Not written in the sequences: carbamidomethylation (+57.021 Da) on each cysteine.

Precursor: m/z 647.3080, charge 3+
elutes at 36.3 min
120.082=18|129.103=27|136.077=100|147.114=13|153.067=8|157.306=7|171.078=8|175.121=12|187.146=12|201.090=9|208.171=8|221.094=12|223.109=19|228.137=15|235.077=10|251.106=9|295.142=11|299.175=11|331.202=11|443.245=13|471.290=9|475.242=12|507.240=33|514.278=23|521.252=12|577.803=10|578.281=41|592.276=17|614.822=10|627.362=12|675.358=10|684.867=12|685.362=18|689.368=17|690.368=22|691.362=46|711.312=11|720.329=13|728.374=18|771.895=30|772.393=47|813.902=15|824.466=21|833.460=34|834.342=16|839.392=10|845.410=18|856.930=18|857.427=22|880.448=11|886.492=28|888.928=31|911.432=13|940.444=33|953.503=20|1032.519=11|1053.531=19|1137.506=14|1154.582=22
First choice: YSM[+15.9949]SSTLTLTKDEYER (confidence 99%)
Formula: C82H130N20O32S
Calculated mass: 1938.8881 Da
Error: +7.3 ppm
Matched intensity: 38%
Cleavages seen: 10 of 15
Measured neutral mass: 1938.902 Da
Termini: one end was not made by the enzyme
Stretches of unproven order: T6-L7, K11-E15
Explained peaks:
- 136.077: Y immonium
- 175.121: y1
- 223.109: a2
- 251.106: b2
- 684.867: y11^2
- 728.374: y12^2
- 771.895: y13^2
- 772.393: y13^2 iso1
- 839.392: y6
- 845.410: y14^2
- 856.930: y15-CH4SO^2
- 857.427: y15-CH4SO^2 iso1
- 888.928: y15^2
- 940.444: y7
- 1053.531: y8
- 1154.582: y9

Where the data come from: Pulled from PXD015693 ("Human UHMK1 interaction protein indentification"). Species sampled: Homo sapiens. Sample details: strain: HEK293T; material: cells; extract: anti-Flag M2 immunoprecipitate, SDS-PAGE gel; method: LCQ Classic ion trap MS/MS. The protease used was trypsin. Fragmentation: HCD.